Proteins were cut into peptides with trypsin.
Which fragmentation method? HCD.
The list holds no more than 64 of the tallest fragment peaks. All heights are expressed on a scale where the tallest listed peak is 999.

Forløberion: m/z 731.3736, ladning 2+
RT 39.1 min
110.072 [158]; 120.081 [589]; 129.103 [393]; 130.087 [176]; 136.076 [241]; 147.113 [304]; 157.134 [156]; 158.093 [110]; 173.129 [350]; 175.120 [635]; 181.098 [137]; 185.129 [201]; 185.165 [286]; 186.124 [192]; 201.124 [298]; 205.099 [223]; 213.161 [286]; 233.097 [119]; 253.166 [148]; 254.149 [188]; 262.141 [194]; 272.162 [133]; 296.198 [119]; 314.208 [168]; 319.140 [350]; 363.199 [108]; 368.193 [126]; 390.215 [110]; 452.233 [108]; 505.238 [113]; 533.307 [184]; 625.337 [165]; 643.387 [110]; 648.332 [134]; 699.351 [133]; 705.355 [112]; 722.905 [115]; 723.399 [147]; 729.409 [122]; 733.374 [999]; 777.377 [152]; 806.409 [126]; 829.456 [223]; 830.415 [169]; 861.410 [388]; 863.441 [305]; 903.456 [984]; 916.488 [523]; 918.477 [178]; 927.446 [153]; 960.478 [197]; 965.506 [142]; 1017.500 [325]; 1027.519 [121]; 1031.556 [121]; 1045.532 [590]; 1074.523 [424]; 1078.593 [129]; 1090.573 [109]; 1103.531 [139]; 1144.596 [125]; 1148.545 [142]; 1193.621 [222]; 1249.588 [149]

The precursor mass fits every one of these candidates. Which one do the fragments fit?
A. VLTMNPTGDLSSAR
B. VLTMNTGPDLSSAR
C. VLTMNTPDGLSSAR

Option A.

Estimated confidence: near certain
Peak labels:
  175.120 y1+
  533.307 y5+
  648.332 y6+
  705.355 y7+
  806.409 y8+
  903.456 y9+
  452.233 y9++
  1017.500 y10+
  1148.545 y11+
  1249.588 y12+
  213.161 b2+
  314.208 b3+
  158.093 y1-NH3+
  296.198 b3-H2O+
  185.165 a2+
Probable co-eluting peptide: LASINVENIESNR, 2+, precursor 729.88. Ions: b2+ 185.129, b3+ 272.162, y4+ 505.238, y7+ 861.410, y8+ 960.478, y9+ 1074.523